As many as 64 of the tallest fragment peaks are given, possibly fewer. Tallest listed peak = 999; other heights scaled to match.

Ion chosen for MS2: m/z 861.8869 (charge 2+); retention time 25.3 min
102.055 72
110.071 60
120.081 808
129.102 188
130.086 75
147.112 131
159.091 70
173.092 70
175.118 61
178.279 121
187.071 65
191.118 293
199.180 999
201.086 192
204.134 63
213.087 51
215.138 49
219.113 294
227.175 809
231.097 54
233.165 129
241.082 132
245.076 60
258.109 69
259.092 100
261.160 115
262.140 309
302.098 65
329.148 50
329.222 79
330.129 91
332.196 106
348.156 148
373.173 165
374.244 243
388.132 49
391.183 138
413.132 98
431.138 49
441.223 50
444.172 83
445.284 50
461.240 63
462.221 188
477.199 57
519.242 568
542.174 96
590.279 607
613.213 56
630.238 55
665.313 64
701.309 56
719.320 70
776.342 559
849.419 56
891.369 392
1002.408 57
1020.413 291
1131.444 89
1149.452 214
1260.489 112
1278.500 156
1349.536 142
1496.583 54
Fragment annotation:
* 199.18 = a2
* 227.18 = b2
* 120.08 = Imm-F
* 590.28 = y6
* 519.24 = y5
* 776.34 = y8
* 891.37 = y9
* 262.14 = y2
* 219.11 = int(FA)
* 191.12 = int(FA-CO)
* 1020.41 = y10
* 374.24 = b3
* 1149.45 = y11
* 201.09 = int(AE)
* 129.10 = y1-H2O
* 462.22 = y4
* 373.17 = y3-H2O
* 1278.50 = y12
* 348.16 = int(FAE)
* 1349.54 = y13
* 391.18 = y3
* 241.08 = int(EE-H2O)
* 147.11 = y1
* 233.17 = int(LF-CO)
* 261.16 = int(LF)
* 1260.49 = y12-H2O
* 332.20 = int(LFA)
* 259.09 = int(EE)
* 330.13 = int(AEE)
* 1131.44 = y11-H2O
* 130.09 = y1-NH3
* 102.06 = Imm-E
* 719.32 = y7
* 173.09 = int(AE-CO)
* 258.11 = int(GEA)
* 302.10 = int(EDG)
* 187.07 = int(GE)
* 461.24 = int(LFAE)
* 245.08 = int(ED)
* 477.20 = int(FAEE)
* 1002.41 = y10-H2O
* 701.31 = y7-H2O
* 231.10 = int(EE-CO)
* 445.28 = b4
* 329.15 = int(EAGA)
* 431.14 = int(EEDG)
Putative peptide: LLFAEEEDGEAGAEDK
Reliability: almost certain
Calculated monoisotopic mass: 1721.7632 Da
Share of listed intensity explained: 89%
Bond coverage: 14 of 15
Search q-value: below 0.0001
Termini: one end was not made by the enzyme
Residues whose order the peaks leave open: none

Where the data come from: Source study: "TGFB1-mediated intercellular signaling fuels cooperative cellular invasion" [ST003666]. The sample is from Homo sapiens. Conditions of this sample: material: conditioned medium; strain: follower subpopulation. Protease: trypsin. Measured on Thermo Orbitrap Fusion Lumos Tribrid (HCD).